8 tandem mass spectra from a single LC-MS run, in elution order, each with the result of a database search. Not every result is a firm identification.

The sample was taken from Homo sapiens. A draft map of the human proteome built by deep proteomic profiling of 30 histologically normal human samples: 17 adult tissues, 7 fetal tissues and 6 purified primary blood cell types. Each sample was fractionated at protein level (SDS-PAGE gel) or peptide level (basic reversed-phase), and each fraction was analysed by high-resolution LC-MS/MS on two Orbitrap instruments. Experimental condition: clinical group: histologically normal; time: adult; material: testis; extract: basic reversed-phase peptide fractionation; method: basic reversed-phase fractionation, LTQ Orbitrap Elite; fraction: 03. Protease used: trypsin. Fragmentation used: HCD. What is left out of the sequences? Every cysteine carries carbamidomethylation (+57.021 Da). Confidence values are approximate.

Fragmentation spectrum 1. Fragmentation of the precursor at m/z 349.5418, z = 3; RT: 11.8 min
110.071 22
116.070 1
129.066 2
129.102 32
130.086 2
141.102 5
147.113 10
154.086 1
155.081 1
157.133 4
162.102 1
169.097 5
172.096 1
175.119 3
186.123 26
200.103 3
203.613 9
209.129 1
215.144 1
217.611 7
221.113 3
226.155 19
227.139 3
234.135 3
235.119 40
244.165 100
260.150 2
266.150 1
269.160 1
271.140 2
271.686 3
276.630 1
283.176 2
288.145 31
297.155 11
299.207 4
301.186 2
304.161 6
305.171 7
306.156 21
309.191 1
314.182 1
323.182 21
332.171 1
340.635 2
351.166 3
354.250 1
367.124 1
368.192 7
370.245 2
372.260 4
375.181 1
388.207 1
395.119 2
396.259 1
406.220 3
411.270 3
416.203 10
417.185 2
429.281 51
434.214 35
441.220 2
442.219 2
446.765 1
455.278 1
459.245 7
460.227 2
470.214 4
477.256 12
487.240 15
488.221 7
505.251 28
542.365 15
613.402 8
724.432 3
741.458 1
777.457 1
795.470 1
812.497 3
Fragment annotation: 147.11 (y1) | 244.17 (y2) | 372.26 (y3) | 429.28 (y4) | 215.14 (y4++) | 542.37 (y5) | 271.69 (y5++) | 613.40 (y6) | 741.46 (y7) | 812.50 (y8) | 455.28 (y9++) | 235.12 (b2) | 306.16 (b3) | 434.21 (b4) | 217.61 (b4++) | 505.25 (b5) | 129.10 (y1-H2O) | 130.09 (y1-NH3) | 226.16 (y2-H2O) | 227.14 (y2-NH3) | 354.25 (y3-H2O) | 411.27 (y4-H2O) | 724.43 (y7-NH3) | 795.47 (y8-NH3) | 446.77 (y9-NH3++) | 288.15 (b3-H2O) | 416.20 (b4-H2O) | 417.19 (b4-NH3) | 487.24 (b5-H2O) | 488.22 (b5-NH3) | 406.22 (a4) | 477.26 (a5) | 141.10 (int PA-CO) | 169.10 (int PA) | 186.12 (int GK) | 200.10 (int AQ) | 271.14 (int AQA) | 283.18 (int GKP) | 297.16 (int PAQ) | 299.21 (int LGK) | 368.19 (int PAQA) | 370.25 (int ALGK) | 396.26 (int LGKP) | 110.07 (imm(H))
Matches: {"HPAQALGKPK": "99%"}
Molecular formula: C47H79N15O12; Precursor mass error: +0.3 ppm

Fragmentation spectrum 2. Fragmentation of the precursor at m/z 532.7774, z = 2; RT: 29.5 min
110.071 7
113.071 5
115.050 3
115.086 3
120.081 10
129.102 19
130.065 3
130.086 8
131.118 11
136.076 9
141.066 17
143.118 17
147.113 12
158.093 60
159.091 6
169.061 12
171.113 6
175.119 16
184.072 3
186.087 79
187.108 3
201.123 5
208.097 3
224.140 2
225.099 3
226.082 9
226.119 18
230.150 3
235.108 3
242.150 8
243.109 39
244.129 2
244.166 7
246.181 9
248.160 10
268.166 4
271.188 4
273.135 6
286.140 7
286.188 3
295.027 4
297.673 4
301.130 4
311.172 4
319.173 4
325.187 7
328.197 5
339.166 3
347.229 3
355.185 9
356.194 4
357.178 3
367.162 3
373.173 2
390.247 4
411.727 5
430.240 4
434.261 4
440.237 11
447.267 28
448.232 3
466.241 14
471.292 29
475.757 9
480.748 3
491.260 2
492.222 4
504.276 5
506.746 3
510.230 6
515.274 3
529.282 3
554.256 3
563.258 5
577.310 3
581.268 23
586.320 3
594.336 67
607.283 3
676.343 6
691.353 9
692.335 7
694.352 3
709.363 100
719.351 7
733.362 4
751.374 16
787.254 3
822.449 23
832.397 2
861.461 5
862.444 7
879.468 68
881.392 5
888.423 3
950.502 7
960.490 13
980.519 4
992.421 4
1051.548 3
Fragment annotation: 147.11 (y1) | 390.25 (y3) | 447.27 (y4) | 594.34 (y5) | 297.67 (y5++) | 709.36 (y6) | 355.19 (y6++) | 822.45 (y7) | 411.73 (y7++) | 879.47 (y8) | 440.24 (y8++) | 950.50 (y9) | 475.76 (y9++) | 186.09 (b2) | 243.11 (b3) | 356.19 (b4) | 129.10 (y1-H2O) | 130.09 (y1-NH3) | 286.19 (y2-NH3) | 430.24 (y4-NH3) | 577.31 (y5-NH3) | 691.35 (y6-H2O) | 692.34 (y6-NH3) | 861.46 (y8-H2O) | 862.44 (y8-NH3) | 169.06 (b2-NH3) | 225.10 (b3-H2O) | 226.08 (b3-NH3) | 339.17 (b4-NH3) | 158.09 (a2) | 328.20 (a4) | 143.12 (int GI-CO) | 171.11 (int GI) | 242.15 (int AGI) | 286.14 (int GID) | 357.18 (int AGID) | 448.23 (int FGSR) | 120.08 (imm(F))
Matches: {"NAGIDFGSRK": "99%"}
Molecular formula: C45H73N15O15; Precursor mass error: -0.8 ppm

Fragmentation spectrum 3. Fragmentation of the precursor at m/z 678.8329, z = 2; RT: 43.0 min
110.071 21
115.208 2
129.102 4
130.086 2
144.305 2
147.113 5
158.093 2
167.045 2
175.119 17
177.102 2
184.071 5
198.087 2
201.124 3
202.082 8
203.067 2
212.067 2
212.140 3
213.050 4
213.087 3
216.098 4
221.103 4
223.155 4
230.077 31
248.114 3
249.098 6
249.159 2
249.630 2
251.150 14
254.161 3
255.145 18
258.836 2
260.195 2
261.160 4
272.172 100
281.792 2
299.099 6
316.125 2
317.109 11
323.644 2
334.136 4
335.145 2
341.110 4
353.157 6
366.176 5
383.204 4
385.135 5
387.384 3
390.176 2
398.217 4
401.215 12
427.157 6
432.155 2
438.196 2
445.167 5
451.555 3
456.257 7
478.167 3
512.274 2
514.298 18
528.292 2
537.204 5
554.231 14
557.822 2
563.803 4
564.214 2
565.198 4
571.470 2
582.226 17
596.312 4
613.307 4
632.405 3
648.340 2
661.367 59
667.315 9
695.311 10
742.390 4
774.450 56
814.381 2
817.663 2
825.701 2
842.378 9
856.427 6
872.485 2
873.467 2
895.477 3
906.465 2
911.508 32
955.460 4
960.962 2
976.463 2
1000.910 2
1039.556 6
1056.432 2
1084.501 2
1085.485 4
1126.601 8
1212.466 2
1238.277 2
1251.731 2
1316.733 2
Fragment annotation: 175.12 (y1) | 272.17 (y2) | 401.22 (y3) | 514.30 (y4) | 661.37 (y5) | 774.45 (y6) | 911.51 (y7) | 456.26 (y7++) | 1126.60 (y9) | 563.80 (y9++) | 230.08 (b2) | 317.11 (b3) | 445.17 (b4) | 582.23 (b5) | 695.31 (b6) | 842.38 (b7) | 955.46 (b8) | 1084.50 (b9) | 158.09 (y1-NH3) | 254.16 (y2-H2O) | 255.15 (y2-NH3) | 383.20 (y3-H2O) | 212.07 (b2-H2O) | 213.05 (b2-NH3) | 299.10 (b3-H2O) | 427.16 (b4-H2O) | 564.21 (b5-H2O) | 565.20 (b5-NH3) | 202.08 (a2) | 554.23 (a5) | 667.32 (a6) | 814.38 (a7) | 198.09 (int SQ-H2O) | 203.07 (int DS) | 216.10 (int SQ) | 223.16 (int HL-CO) | 251.15 (int HL) | 261.16 (int LF) | 335.15 (int SQH-H2O) | 353.16 (int SQH) | 398.22 (int HLF) | 110.07 (imm(H))
Matches: {"NDSQHLFIEPR with an M+1 precursor": "90%"}
Molecular formula: C59H90N18O19

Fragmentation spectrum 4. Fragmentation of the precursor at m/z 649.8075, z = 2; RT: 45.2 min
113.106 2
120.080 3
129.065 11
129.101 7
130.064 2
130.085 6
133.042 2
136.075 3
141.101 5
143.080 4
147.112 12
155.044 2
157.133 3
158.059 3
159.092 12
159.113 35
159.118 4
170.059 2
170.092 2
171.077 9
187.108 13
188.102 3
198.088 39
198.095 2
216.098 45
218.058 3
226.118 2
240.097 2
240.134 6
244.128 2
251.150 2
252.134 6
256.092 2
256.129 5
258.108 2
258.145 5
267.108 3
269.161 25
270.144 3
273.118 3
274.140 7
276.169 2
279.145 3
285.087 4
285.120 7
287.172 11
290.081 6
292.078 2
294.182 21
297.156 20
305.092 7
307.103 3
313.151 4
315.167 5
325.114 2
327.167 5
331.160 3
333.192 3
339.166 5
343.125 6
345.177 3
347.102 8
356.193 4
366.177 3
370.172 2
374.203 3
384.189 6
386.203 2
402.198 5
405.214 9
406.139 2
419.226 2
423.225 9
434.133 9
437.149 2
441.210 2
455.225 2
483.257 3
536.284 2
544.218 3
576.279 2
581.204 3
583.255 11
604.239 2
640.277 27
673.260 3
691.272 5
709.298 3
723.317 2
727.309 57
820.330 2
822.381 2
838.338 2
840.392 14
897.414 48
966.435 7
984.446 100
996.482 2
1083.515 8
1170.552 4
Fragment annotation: 147.11 (y1) | 294.18 (y2) | 423.23 (y3) | 583.26 (y4) | 640.28 (y5) | 727.31 (y6) | 840.39 (y7) | 897.41 (y8) | 984.45 (y9) | 1083.52 (y10) | 1170.55 (y11) | 129.07 (b2) | 216.10 (b3) | 315.17 (b4) | 402.20 (b5) | 129.10 (y1-H2O) | 130.09 (y1-NH3) | 276.17 (y2-H2O) | 405.21 (y3-H2O) | 709.30 (y6-H2O) | 822.38 (y7-H2O) | 966.44 (y9-H2O) | 198.09 (b3-H2O) | 297.16 (b4-H2O) | 384.19 (b5-H2O) | 441.21 (b6-H2O) | 188.10 (a3) | 287.17 (a4) | 374.20 (a5) | 159.11 (int SV-CO) | 187.11 (int SV) | 218.06 (int GC) | 226.12 (int VSG-H2O) | 240.13 (int ASV-H2O) | 244.13 (int VSG) | 256.13 (int SVS-H2O) | 258.15 (int ASV) | 274.14 (int SVS) | 290.08 (int CE) | 305.09 (int SGC) | 331.16 (int SVSG) | 345.18 (int ASVS) | 347.10 (int GCE) | 434.13 (int SGCE) | 437.15 (int CEF) | 120.08 (imm(F)) | 133.04 (imm(C(cam)))
Matches: {"GASVSGLSGCEFK": "99%"}
Molecular formula: C54H87N15O20S; Precursor mass error: +2.5 ppm

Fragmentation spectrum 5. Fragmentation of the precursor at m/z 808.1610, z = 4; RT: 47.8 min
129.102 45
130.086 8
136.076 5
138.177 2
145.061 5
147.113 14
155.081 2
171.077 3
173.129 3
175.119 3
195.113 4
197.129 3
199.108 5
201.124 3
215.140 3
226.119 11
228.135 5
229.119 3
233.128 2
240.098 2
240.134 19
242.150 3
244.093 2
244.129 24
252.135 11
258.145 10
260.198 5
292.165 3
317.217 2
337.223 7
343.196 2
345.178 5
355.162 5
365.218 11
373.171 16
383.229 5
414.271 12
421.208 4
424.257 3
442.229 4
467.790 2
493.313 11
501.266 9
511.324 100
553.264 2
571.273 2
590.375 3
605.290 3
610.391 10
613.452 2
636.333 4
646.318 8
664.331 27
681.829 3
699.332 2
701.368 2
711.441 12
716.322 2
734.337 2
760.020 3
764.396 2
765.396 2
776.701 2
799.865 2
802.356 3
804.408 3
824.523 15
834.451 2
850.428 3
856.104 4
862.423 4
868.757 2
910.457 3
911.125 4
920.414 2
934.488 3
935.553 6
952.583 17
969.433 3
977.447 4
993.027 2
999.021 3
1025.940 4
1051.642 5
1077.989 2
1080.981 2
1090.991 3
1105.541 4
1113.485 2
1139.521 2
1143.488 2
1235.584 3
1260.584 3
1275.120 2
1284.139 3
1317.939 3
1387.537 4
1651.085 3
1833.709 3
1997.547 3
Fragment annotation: 147.11 (y1) | 260.20 (y2) | 317.22 (y3) | 414.27 (y4) | 511.32 (y5) | 610.39 (y6) | 711.44 (y7) | 824.52 (y8) | 952.58 (y9) | 1051.64 (y10) | 590.38 (y11++) | 934.49 (y17++) | 856.10 (y23+++) | 910.46 (y24+++) | 145.06 (b2) | 244.13 (b3) | 373.17 (b4) | 501.27 (b5) | 664.33 (b6) | 862.42 (b8) | 977.45 (b9) | 1105.54 (b10) | 681.83 (b12++) | 1025.94 (b18++) | 1139.52 (b20++) | 760.02 (b20+++) | 129.10 (y1-H2O) | 130.09 (y1-NH3) | 935.55 (y9-NH3) | 467.79 (y9-H2O++) | 226.12 (b3-H2O) | 355.16 (b4-H2O) | 646.32 (b6-H2O) | 1080.98 (b19-H2O++) | 345.18 (a4) | 636.33 (a6) | 155.08 (int PG) | 173.13 (int TV-CO) | 195.11 (int PP) | 197.13 (int VP) | 199.11 (int PT) | 201.12 (int TV) | 215.14 (int LT) | 228.14 (int VQ) | 229.12 (int VE) | 240.13 (int EK-H2O) | 242.15 (int QL) | 244.09 (int NE) | 252.14 (int PPG) | 258.15 (int EK) | 292.17 (int KY) | 343.20 (int DKV) | 365.22 (int PPGI) | 421.21 (int EKY) | 442.23 (int PTDK) | 571.27 (int PTDKE) | 699.33 (int PTDKEQ) | 136.08 (imm(Y))
Matches: {"SGVEKYPTDKEQNSNEEDKVQLTVPPGIK": "99%"}
Molecular formula: C139H225N37O51; Precursor mass error: -0.0 ppm

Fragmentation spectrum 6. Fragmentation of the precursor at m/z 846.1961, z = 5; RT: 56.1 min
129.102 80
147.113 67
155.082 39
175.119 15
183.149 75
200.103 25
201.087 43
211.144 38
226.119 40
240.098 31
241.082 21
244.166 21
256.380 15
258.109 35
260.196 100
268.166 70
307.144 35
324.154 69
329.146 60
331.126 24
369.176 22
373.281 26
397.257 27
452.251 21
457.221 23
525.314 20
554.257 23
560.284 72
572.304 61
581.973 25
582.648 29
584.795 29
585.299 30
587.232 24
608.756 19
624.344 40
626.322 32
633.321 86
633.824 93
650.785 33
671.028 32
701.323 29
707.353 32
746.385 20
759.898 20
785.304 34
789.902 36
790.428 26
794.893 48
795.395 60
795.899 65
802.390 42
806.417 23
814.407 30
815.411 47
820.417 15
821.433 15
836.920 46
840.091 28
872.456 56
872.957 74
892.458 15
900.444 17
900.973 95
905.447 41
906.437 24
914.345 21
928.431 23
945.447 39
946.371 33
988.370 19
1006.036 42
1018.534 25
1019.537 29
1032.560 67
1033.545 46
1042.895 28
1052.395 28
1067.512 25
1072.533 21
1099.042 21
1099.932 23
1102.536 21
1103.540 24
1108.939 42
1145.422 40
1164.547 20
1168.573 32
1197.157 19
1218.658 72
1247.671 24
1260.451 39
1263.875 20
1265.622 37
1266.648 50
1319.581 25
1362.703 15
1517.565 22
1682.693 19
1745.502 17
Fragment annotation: 147.11 (y1) | 260.20 (y2) | 397.26 (y3) | 525.31 (y4) | 790.43 (y6) | 905.45 (y7) | 1018.53 (y8) | 1218.66 (y10) | 759.90 (y13++) | 872.46 (y15++) | 581.97 (y15+++) | 900.97 (y16++) | 1006.04 (y18++) | 671.03 (y18+++) | 200.10 (b3) | 329.15 (b4) | 587.23 (b6) | 129.10 (y1-H2O) | 815.41 (y14-NH3++) | 892.46 (y16-NH3++) | 1042.90 (b20-H2O++) | 1099.93 (b21-NH3++) | 268.17 (int PLG) | 331.13 (int QDS) | 872.96 (y15++ M+1) | 1019.54 (y8 M+1)
Matches: {"GAAEEEQQDSGSEPRGDEDDIPLGPQSNVSLLDQHQHLK with an M+1 precursor": "50%", "GAAEEEQQ(deam)DSGSEPRGDEDDIPLGPQSNVSLLDQHQHLK": "20%", "GAAEEEQ(deam)QDSGSEPRGDEDDIPLGPQSNVSLLDQHQHLK": "20%"}

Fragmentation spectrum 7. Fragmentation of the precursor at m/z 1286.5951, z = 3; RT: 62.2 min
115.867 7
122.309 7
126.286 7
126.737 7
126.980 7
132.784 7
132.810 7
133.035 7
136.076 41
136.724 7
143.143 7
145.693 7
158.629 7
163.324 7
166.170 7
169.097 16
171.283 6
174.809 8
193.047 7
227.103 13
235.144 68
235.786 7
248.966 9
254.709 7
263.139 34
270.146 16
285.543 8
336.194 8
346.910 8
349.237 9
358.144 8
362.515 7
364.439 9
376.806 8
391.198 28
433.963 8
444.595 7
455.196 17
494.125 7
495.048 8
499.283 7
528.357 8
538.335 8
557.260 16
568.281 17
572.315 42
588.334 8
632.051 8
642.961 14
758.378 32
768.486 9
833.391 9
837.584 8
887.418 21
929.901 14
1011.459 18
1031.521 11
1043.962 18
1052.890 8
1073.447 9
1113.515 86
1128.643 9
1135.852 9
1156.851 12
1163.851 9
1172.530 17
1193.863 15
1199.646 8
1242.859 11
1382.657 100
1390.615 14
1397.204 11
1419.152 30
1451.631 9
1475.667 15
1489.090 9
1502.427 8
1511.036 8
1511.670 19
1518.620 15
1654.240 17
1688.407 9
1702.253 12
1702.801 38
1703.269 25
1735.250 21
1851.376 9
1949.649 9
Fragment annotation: 572.32 (y5) | 758.38 (y7) | 887.42 (y8) | 1113.52 (y10) | 557.26 (y10++) | 1382.66 (y13) | 263.14 (b2) | 391.20 (b3) | 568.28 (b5-NH3) | 235.14 (a2) | 270.15 (int PAT) | 136.08 (imm(Y))
Matches: {"YVQPPEM(ox)IGPMRPEQFSDEVEPATPEEGEPATQR": "30%", "YVQPPEMIGPM(ox)RPEQFSDEVEPATPEEGEPATQR": "30%"}

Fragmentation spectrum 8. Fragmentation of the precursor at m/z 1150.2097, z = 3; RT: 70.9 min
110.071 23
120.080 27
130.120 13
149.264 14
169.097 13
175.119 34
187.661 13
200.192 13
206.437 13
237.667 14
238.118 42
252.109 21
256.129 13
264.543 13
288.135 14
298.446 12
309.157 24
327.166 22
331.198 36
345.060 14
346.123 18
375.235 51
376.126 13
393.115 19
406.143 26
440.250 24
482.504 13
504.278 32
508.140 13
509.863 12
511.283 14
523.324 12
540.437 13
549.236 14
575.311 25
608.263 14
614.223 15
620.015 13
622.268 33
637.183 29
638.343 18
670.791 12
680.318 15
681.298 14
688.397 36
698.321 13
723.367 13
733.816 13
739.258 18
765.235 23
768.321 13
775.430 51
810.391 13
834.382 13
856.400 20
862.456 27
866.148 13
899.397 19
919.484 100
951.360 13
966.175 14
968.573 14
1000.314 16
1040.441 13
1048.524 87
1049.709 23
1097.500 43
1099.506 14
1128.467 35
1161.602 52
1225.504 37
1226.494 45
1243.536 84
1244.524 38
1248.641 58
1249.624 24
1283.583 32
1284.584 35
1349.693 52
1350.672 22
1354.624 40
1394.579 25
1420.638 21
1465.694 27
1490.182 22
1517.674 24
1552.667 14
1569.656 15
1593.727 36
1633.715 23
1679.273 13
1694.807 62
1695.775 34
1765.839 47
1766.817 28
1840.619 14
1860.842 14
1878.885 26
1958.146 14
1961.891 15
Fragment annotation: 175.12 (y1) | 375.24 (y3) | 504.28 (y4) | 575.31 (y5) | 688.40 (y6) | 775.43 (y7) | 862.46 (y8) | 919.48 (y9) | 1048.52 (y10) | 1161.60 (y11) | 1248.64 (y12) | 1349.69 (y13) | 1694.81 (y16) | 1765.84 (y17) | 698.32 (b6) | 899.40 (b8) | 1243.54 (b11) | 622.27 (b11++) | 670.79 (b12++) | 680.32 (b6-H2O) | 681.30 (b6-NH3) | 768.32 (b7-NH3) | 549.24 (b10-NH3++) | 1225.50 (b11-H2O) | 1226.49 (b11-NH3) | 1394.58 (b13-NH3) | 1552.67 (b15-NH3) | 1284.58 (b25-H2O++) | 169.10 (int PA) | 238.12 (int PAS-H2O) | 256.13 (int PAS) | 327.17 (int PASA) | 346.12 (int TED) | 440.25 (int PASAL) | 511.28 (int PASALA) | 110.07 (imm(H)) | 120.08 (imm(F))
Matches: {"QVDHFASNSQEPASALATEDTSLEGSSLAESLR with an M+1 precursor": "90%"}
Molecular formula: C143H227N41O58